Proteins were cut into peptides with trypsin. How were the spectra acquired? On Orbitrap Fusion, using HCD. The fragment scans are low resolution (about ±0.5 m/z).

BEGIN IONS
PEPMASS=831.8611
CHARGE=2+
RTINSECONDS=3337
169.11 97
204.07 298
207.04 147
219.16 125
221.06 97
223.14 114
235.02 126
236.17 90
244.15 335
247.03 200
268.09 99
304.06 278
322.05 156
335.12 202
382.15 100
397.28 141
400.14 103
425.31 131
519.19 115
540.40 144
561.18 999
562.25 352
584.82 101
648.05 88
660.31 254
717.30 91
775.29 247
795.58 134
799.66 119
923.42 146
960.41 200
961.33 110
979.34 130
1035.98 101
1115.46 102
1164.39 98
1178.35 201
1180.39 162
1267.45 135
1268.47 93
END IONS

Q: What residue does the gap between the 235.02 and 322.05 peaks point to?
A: With a residue mass of 87.03, serine (S) matches the gap of 87.03.

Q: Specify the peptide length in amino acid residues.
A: Its length is 15 residues.

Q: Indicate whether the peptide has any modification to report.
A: Yes, specifically oxidation on M6.

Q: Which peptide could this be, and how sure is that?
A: AYSYAM(+15.99)NADVPEMGK
Estimated confidence: almost certain
Runners-up: none close

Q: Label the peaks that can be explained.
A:
ion	m/z
y2	204.07
a2	207.04
b2	235.02
b3-H2O	304.06
b3	322.05
y3	335.12
y5	561.18
y5 isotope	562.25
y6	660.31
y7	775.29
y9	960.41
y9 isotope	961.33
y11	1178.35

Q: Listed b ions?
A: b2 and b3.

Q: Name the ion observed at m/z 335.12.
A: The peak at m/z 335.12 is y3: the last 3 residues (MGK), charge 1+.

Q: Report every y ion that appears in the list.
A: y2, y3, y5, y6, y7, y9 and y11.